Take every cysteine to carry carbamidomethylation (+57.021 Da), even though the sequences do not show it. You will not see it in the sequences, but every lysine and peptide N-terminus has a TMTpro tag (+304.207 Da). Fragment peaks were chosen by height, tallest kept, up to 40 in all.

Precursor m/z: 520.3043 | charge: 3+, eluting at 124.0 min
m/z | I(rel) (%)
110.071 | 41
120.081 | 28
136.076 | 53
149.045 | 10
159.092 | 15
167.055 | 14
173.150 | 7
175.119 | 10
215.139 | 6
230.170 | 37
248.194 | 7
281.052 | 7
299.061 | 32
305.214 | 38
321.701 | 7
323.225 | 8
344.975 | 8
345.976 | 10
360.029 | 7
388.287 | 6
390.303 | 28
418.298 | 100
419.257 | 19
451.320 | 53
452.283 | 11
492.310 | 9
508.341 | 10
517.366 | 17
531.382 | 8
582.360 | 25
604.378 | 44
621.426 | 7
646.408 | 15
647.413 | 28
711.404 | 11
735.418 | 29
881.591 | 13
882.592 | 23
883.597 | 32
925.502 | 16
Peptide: IWMLEMK
Probability correct: 98%
Other possibilities: none
Elemental formula: C60[13C]14H121N11[15N]4O16S2
Monoisotopic mass: 1557.8908 Da
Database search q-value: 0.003
Protein: Zinc finger ZZ-type and EF-hand domain-containing protein 1 (ZZEF1, O43149)
Position in protein: 1383-1389
Residues whose order the peaks leave open: none
Ion assignments: 159.092 imm W; 305.214 whole tag; 390.303 a1; 418.298 b1; 451.320 y1; 582.360 y2; 604.378 b2; 711.404 y3; 735.418 b3

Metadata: Sample source (organism): Homo sapiens. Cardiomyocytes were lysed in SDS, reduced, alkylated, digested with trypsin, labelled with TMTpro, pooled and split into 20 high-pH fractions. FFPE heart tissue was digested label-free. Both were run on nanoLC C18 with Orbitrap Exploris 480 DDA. The digesting enzyme was trypsin. Fragment spectra were generated by HCD and measured on Orbitrap Exploris 480.